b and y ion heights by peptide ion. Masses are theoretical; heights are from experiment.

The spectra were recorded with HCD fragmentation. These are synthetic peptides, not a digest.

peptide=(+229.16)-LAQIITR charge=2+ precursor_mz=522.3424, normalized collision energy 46
- 175.119 : 64 <y1>
- 276.167 : 8 <y2>
- 343.254 : 25 <b1>
- 389.251 : 7 <y3>
- 414.291 : 40 <b2>
- 502.335 : 2 <y4>
- 542.350 : 100 <b3>
- 630.393 : 3 <y5>
- 655.434 : 25 <b4>
- 701.430 : 14 <y6>
- 768.518 : 4 <b5>

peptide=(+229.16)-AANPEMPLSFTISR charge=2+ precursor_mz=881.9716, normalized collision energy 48
- 175.119 : 36 <y1>
- 262.151 : 12 <y2>
- 301.207 : 100 <b1>
- 372.244 : 56 <b2>
- 375.235 : 7 <y3>
- 476.283 : 6 <y4>
- 486.287 : 80 <b3>
- 583.340 : 7 <b4>
- 623.351 : 5 <y5>
- 696.353 : 1 <y12 2+>
- 710.383 : 5 <y6>
- 712.383 : 49 <b5>
- 823.467 : 2 <y7>
- 843.423 : 16 <b6>
- 920.520 : 10 <y8>
- 1051.560 : 7 <y9>
- 1277.656 : 6 <y11>

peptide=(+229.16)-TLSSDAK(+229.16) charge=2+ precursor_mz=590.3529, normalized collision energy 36
- 331.218 : 37 <b1>
- 376.276 : 20 <y1>
- 444.302 : 28 <b2>
- 447.313 : 100 <y2>
- 531.334 : 15 <b3>
- 562.340 : 7 <y3>
- 618.366 : 4 <b4>
- 649.372 : 22 <y4>
- 733.393 : 76 <b5>
- 736.404 : 33 <y5>
- 804.430 : 14 <b6>
- 849.488 : 30 <y6>

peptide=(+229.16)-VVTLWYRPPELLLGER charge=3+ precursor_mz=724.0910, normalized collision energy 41
- 175.119 : 93 <y1>
- 304.162 : 4 <y2>
- 329.239 : 48 <b1>
- 361.183 : 9 <y3>
- 428.307 : 29 <b2>
- 463.769 : 5 <y8 2+>
- 474.267 : 12 <y4>
- 512.295 : 13 <y9 2+>
- 529.355 : 53 <b3>
- 574.345 : 19 <b7 2+>
- 587.351 : 9 <y5>
- 590.346 : 6 <y10 2+>
- 622.871 : 2 <b8 2+>
- 642.439 : 69 <b4>
- 671.878 : 5 <y11 2+>
- 700.435 : 29 <y6>
- 735.919 : 38 <b10 2+>
- 764.917 : 5 <y12 2+>
- 792.461 : 25 <b11 2+>
- 821.459 : 6 <y13 2+>
- 828.518 : 25 <b5>
- 849.003 : 15 <b12 2+>
- 871.983 : 6 <y14 2+>
- 905.545 : 4 <b13 2+>
- 921.517 : 17 <y15 2+>
- 926.531 : 33 <y8>
- 934.056 : 4 <b14 2+>
- 991.581 : 12 <b6>
- 998.577 : 6 <b15 2+>
- 1023.583 : 100 <y9>
- 1147.682 : 2 <b7>

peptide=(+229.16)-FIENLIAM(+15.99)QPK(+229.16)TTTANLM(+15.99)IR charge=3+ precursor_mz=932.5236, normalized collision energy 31
- 175.119 : 33 <y1>
- 377.239 : 67 <b1>
- 490.323 : 33 <b2>
- 619.365 : 33 <b3>
- 733.408 : 33 <b4>
- 745.932 : 100 <y11 2+>
- 846.492 : 100 <b5>
- 880.513 : 33 <b11 2+>
- 959.576 : 67 <b6>
- 1030.613 : 67 <b7>

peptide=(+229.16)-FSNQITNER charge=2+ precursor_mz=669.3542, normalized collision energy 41
- 175.119 : 100 <y1>
- 304.162 : 12 <y2>
- 377.239 : 40 <b1>
- 418.204 : 11 <y3>
- 464.271 : 28 <b2>
- 519.252 : 17 <y4>
- 578.314 : 55 <b3>
- 632.336 : 12 <y5>
- 706.372 : 91 <b4>
- 760.395 : 8 <y6>
- 819.456 : 18 <b5>
- 874.438 : 9 <y7>
- 920.504 : 7 <b6>
- 961.470 : 23 <y8>
- 1034.547 : 4 <b7>

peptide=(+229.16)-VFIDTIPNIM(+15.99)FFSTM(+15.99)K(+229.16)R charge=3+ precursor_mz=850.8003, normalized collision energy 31
- 175.119 : 15 <y1>
- 329.239 : 77 <b1>
- 476.307 : 38 <b2>
- 589.391 : 23 <b3>
- 704.418 : 62 <b4>
- 805.466 : 46 <b5>
- 816.926 : 38 <y11 2+>
- 918.550 : 100 <b6>
- 923.991 : 23 <y13 2+>
- 981.505 : 8 <y14 2+>
- 1111.581 : 15 <y16 2+>
- 1129.646 : 15 <b8>
- 1161.629 : 8 <y7>

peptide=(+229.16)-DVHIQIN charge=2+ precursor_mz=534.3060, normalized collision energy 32
- 133.061 : 8 <y1>
- 246.145 : 6 <y2>
- 345.197 : 7 <b1>
- 347.708 : 21 <b4 2+>
- 374.203 : 3 <y3>
- 411.737 : 100 <b5 2+>
- 444.266 : 12 <b2>
- 468.279 : 13 <b6 2+>
- 581.324 : 57 <b3>
- 694.409 : 25 <b4>
- 822.467 : 6 <b5>

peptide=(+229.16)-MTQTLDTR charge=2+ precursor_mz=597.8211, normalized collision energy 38
- 175.119 : 13 <y1>
- 276.167 : 100 <y2>
- 361.211 : 9 <b1>
- 391.194 : 1 <y3>
- 462.258 : 5 <b2>
- 590.317 : 7 <b3>
- 605.325 : 1 <y5>
- 691.365 : 8 <b4>
- 804.449 : 4 <b5>
- 834.432 : 3 <y7>
- 919.476 : 35 <b6>

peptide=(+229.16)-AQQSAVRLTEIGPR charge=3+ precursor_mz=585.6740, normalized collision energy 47
- 175.119 : 91 <y1>
- 272.172 : 27 <y2>
- 301.207 : 96 <b1>
- 329.193 : 49 <y3>
- 429.266 : 94 <b2>
- 442.277 : 100 <y4>
- 471.280 : 4 <y8 2+>
- 485.785 : 21 <b7 2+>
- 520.814 : 1 <y9 2+>
- 542.327 : 5 <b8 2+>
- 556.333 : 5 <y10 2+>
- 557.324 : 52 <b3>
- 571.320 : 20 <y5>
- 592.851 : 10 <b9 2+>
- 599.849 : 4 <y11 2+>
- 644.357 : 52 <b4>
- 657.372 : 35 <b10 2+>
- 663.878 : 2 <y12 2+>
- 672.367 : 33 <y6>
- 713.914 : 4 <b11 2+>
- 715.394 : 42 <b5>
- 727.907 : 2 <y13 2+>
- 742.425 : 6 <b12 2+>
- 785.452 : 32 <y7>
- 814.462 : 14 <b6>

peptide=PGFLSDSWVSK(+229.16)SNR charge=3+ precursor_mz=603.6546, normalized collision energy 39
- 155.081 : 100 <b2>
- 175.119 : 44 <y1>
- 289.162 : 3 <y2>
- 302.150 : 56 <b3>
- 367.230 : 2 <y4 2+>
- 376.194 : 8 <y3>
- 410.746 : 12 <y5 2+>
- 415.234 : 4 <b4>
- 460.280 : 9 <y6 2+>
- 553.319 : 13 <y7 2+>
- 596.835 : 87 <y8 2+>
- 654.349 : 17 <y9 2+>
- 697.865 : 76 <y10 2+>
- 754.407 : 40 <y11 2+>
- 820.484 : 10 <y5>
- 827.941 : 29 <y12 2+>
- 856.452 : 39 <y13 2+>
- 919.552 : 7 <y6>
- 1105.632 : 2 <y7>
- 1192.664 : 4 <y8>
- 1307.691 : 3 <y9>
- 1394.723 : 3 <y10>

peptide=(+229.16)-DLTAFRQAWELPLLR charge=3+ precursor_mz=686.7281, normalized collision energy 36
- 175.119 : 82 <y1>
- 249.674 : 3 <y4 2+>
- 288.203 : 5 <y2>
- 345.197 : 24 <b1>
- 401.287 : 2 <y3>
- 458.281 : 9 <b2>
- 467.271 : 30 <b6 2+>
- 498.340 : 33 <y4>
- 531.301 : 7 <b7 2+>
- 559.329 : 15 <b3>
- 566.819 : 12 <b8 2+>
- 611.424 : 42 <y5>
- 630.366 : 42 <b4>
- 641.375 : 3 <y10 2+>
- 659.859 : 18 <b9 2+>
- 714.909 : 3 <y11 2+>
- 724.380 : 100 <b10 2+>
- 740.466 : 28 <y6>
- 750.428 : 7 <y12 2+>
- 777.434 : 17 <b5>
- 780.922 : 89 <b11 2+>
- 800.952 : 9 <y13 2+>
- 829.449 : 27 <b12 2+>
- 857.494 : 55 <y14 2+>
- 885.991 : 54 <b13 2+>
- 926.546 : 36 <y7>
- 933.536 : 3 <b6>
- 942.533 : 21 <b14 2+>
- 997.583 : 29 <y8>
- 1125.641 : 24 <y9>
- 1132.631 : 2 <b8>
- 1318.711 : 1 <b9>
- 1447.753 : 4 <b10>
- 1560.837 : 4 <b11>

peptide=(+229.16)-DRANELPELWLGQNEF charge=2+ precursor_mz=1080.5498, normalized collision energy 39
- 166.086 : 5 <y1>
- 345.197 : 9 <b1>
- 409.172 : 2 <y3>
- 501.298 : 7 <b2>
- 537.230 : 1 <y4>
- 572.335 : 2 <b3>
- 577.804 : 100 <b8 2+>
- 634.346 : 58 <b9 2+>
- 686.378 : 9 <b4>
- 707.336 : 1 <y6>
- 727.385 : 19 <b10 2+>
- 783.927 : 5 <b11 2+>
- 812.438 : 3 <b12 2+>
- 815.421 : 47 <b5>
- 876.468 : 3 <b13 2+>
- 928.505 : 18 <b6>
- 1025.558 : 1 <b7>
- 1154.600 : 44 <b8>
- 1267.684 : 17 <b9>
- 1453.764 : 6 <b10>
- 1566.848 : 2 <b11>
- 1623.869 : 2 <b12>